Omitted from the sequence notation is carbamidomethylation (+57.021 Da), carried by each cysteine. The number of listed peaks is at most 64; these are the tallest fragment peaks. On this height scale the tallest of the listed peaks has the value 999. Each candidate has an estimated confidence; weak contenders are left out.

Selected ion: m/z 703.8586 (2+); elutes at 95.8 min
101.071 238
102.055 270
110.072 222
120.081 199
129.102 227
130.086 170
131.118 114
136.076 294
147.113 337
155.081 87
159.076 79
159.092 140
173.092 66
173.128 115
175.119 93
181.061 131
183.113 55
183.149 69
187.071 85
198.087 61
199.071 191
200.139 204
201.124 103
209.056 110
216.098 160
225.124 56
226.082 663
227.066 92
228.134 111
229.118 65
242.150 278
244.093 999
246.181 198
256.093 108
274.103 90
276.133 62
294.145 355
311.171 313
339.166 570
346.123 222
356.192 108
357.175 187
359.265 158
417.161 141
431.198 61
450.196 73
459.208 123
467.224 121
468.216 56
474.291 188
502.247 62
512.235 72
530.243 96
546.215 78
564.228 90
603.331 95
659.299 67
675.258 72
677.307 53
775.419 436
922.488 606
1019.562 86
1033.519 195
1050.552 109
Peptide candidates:
1. ENLQFATEDLVK, 99%
Modifications: none; Chemical formula: C62H99N15O22; Calculated monoisotopic mass: 1405.7089 Da; Precursor mass error: -4.4 ppm; Explained intensity: 69%; Precursor neutral mass: 1405.703 Da; Residues whose order the peaks leave open: E1-N2, A6-T7
Annotated peaks: 101.071 immonium Q | 102.055 a1 | 120.081 immonium F | 129.102 y1-H2O | 130.086 y1-NH3 | 147.113 y1 | 155.081 int AT-H2O | 173.092 int AT | 200.139 int NL-CO | 201.124 int DL-CO | 216.098 a2 | 226.082 b2-H2O | 227.066 b2-NH3 | 228.134 int NL | 229.118 int DL | 242.150 int LQ | 244.093 b2 | 246.181 y2 | 276.133 int QF | 339.166 b3-H2O | 346.123 int TED | 356.192 int NLQ | 357.175 b3 | 359.265 y3 | 417.161 int ATED | 459.208 int TEDL | 467.224 b4-H2O | 474.291 y4 | 603.331 y5 | 775.419 y7 | 922.488 y8 | 1033.519 y9-NH3 | 1050.552 y9

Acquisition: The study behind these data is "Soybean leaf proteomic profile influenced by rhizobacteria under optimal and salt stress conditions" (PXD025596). The sample originates from Glycine max. Conditions of this sample: material: leaf; setting: growth chamber, vermiculite; time: 28 days after planting. The digest was prepared with trypsin. Acquisition instrument: Q Exactive HF.